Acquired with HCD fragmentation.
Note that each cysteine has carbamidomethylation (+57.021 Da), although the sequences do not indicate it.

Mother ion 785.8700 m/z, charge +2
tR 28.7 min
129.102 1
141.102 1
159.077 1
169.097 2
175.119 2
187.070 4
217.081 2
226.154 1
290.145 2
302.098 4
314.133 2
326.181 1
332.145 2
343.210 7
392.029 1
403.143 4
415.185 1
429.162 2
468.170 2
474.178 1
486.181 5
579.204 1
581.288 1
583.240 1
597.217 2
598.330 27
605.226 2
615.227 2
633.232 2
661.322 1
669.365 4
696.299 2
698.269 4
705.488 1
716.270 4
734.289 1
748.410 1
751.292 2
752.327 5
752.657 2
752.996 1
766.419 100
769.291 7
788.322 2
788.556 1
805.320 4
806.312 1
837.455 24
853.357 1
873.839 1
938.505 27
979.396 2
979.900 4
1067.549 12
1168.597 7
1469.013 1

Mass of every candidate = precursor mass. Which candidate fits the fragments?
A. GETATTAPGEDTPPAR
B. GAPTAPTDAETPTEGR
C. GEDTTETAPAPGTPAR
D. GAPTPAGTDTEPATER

C
Ion matches (b and y): 3 for A, 1 for B, 15 for C and 1 for D.

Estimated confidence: 0.99
Assigned peaks:
141.102 int AP-CO
159.077 a2
169.097 int AP
175.119 y1
187.070 b2
217.081 int DT
302.098 b3
314.133 int TTE-H2O
326.181 y3-NH3
332.145 int TTE
343.210 y3
403.143 b4
486.181 b5-H2O
598.330 y6
615.227 b6-H2O
633.232 b6
669.365 y7
716.270 b7-H2O
734.289 b7
748.410 y8-H2O
766.419 y8
805.320 b8
837.455 y9
938.505 y10
1067.549 y11
1168.597 y12